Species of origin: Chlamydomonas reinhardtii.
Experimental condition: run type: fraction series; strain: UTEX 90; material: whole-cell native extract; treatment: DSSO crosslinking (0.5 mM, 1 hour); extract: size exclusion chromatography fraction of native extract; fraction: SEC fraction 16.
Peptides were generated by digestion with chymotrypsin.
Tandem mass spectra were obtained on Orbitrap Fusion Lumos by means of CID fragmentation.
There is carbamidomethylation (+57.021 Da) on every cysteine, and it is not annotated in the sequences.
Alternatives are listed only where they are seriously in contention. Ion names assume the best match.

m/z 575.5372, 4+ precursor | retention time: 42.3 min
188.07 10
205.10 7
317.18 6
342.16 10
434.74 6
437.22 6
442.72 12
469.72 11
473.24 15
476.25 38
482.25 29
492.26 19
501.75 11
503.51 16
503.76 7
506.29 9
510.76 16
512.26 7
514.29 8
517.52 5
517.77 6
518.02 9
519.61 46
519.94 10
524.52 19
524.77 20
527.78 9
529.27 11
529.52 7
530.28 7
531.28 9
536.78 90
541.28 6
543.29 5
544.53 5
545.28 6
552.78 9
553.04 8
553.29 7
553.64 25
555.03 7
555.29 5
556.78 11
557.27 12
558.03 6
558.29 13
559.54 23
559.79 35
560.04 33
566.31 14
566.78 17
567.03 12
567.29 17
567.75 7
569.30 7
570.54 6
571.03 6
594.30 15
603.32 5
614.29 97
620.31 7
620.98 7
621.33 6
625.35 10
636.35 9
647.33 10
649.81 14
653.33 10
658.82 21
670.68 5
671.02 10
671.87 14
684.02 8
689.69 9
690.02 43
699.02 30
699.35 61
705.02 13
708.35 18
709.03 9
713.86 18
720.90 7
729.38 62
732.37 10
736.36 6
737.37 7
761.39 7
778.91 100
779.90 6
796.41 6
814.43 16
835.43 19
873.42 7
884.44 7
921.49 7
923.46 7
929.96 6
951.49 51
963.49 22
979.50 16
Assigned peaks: 205.10: y1; 342.16: y2; 437.22: y7^2; 442.72: b8^2; 492.26: b9^2; 512.26: y4; 517.77: y18^4; 518.02: y18^4 isotope; 527.78: y9-18^2; 536.78: y9^2; 556.78: b10^2; 559.54: precursor-64^4; 559.79: precursor-64^4 isotope; 560.04: precursor-64^4 2nd isotope; 571.03: precursor-18^4; 594.30: y10^2; 614.29: b11^2; 620.31: b17^3; 625.35: y5; 647.33: y17^3; 649.81: b12^2; 653.33: b18^3; 658.82: y11^2; 690.02: y18^3; 699.02: b19^3; 699.35: y12-18^2; 708.35: y12^2; 713.86: b13^2; 873.42: y7; 884.44: b8; 929.96: b17^2; 979.50: b18^2
Suggested sequence: ACKRPAAEVEDAKTM(ox)IAVHW
Estimated probability: 99%
Also possible: n/a
Modified residues: oxidation on M15; Monoisotopic mass: 2298.1249 Da; Precursor error: -2.3 ppm; Backbone bonds with an ion: 13 of 19; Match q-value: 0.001; Taxon: Chlamydomonas reinhardtii; Measured neutral mass: 2298.120 Da; Peptide ends: one end was not made by the enzyme